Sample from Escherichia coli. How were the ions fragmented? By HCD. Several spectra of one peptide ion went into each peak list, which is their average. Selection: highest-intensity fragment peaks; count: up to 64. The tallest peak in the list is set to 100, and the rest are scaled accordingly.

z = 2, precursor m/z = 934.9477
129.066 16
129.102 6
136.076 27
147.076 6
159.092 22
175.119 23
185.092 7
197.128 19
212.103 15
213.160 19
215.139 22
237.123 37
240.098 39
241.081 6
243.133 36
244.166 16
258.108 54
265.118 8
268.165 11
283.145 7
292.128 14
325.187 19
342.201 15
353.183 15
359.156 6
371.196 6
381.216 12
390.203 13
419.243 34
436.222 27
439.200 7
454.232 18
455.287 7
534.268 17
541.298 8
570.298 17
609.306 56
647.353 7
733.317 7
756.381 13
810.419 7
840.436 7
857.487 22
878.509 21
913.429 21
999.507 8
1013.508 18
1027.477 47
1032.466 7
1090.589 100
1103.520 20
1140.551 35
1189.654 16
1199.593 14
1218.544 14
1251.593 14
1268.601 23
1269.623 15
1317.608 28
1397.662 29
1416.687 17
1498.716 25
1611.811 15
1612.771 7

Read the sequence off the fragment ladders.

The precursor, m/z 934.9477 with charge state 2+, has neutral mass 1867.881 Da.

y series, reading in from the C-terminus, initial value water plus a proton (19.018):
y1 175.119: +156.101 = R
y3 419.243: +244.124 = a gap that may be F + P, or L/I + M (this step gives no order)
y4 534.268: +115.025 = D
y5 647.353: +113.085 = L/I
y6 810.419: +163.066 = Y
y7 913.429: +103.010 = C
y8 1027.477: +114.048 = N
y9 1140.551: +113.074 = L/I
y10 1268.601: +128.050 = Q
y11 1397.662: +129.061 = E
y12 1498.716: +101.054 = T
y13 1611.811: +113.095 = L/I
From the last y ion up to MH+: 257.08 = a gap of unknown composition

Stepping through the b ions from the N-terminus, beginning from a proton (1.007):
b2 258.108: +257.101 = a gap that may be A + W, or E + Q (this step gives no order)
b3 371.196: +113.088 = L/I

That gives [gap 257.101]LTEQLNCYLD[gap 244.124]R; these steps do not settle the rest. Read L as L or I.

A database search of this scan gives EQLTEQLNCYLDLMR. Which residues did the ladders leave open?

EQ weighs 257.101, for the gap of 257.101.
LM weighs 244.125, for the gap of 244.124.
Peptide mass: 1867.881 Da (calculated).

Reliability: secure, 99%
Explained peaks:
ion	m/z
Y immonium	136.076
y(1)	175.119
b(2)-H2O	240.098
b(2)-NH3	241.081
b(2)	258.108
LDL internal	342.201
b(3)-H2O	353.183
TEQ internal	359.156
b(3)	371.196
y(3)	419.243
b(4)-H2O	454.232
y(4)	534.268
y(5)	647.353
y(6)	810.419
y(7)	913.429
y(8)	1027.477
y(9)	1140.551
y(10)-NH3	1251.593
y(10)	1268.601
y(10) 13C	1269.623
b(11)-H2O	1317.608
y(11)	1397.662
y(12)	1498.716
y(13)	1611.811